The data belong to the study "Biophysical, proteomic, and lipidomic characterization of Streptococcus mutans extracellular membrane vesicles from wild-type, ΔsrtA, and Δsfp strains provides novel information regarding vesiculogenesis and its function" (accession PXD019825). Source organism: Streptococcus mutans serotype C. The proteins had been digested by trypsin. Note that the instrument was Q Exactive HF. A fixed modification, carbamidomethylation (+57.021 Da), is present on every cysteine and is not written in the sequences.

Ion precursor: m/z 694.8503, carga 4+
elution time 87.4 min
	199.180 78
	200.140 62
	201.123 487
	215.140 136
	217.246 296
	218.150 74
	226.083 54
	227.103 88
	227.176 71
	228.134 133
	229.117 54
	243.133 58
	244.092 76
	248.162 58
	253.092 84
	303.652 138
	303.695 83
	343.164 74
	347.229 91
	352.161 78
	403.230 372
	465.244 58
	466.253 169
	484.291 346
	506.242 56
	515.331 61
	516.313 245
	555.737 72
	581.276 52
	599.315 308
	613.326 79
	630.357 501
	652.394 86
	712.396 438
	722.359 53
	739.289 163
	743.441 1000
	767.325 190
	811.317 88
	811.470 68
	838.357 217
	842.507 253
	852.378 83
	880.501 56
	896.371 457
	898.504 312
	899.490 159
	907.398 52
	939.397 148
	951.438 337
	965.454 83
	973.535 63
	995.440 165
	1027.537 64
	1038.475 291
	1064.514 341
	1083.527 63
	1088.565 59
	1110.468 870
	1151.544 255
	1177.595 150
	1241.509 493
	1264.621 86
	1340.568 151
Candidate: SLVEEEHDVILIEENESVLN(deam)HVTK (99%)
Calculated mass: 2775.3814 Da
Bonds covered: 13 of 23
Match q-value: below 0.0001
Neutral mass: 2775.372 Da
Interpreted peaks:
- b2, 201.123
- y2, 248.162
- y3, 347.229
- int(HDV), 352.161
- int(HDVI), 465.244
- y4, 484.291
- y5, 599.315
- y16^3, 613.326
- y6, 712.396
- y7, 811.470
- y8-18, 880.501
- y8, 898.504
- b8, 939.397
- y9, 1027.537
- b9, 1038.475
- b10, 1151.544
- b11, 1264.621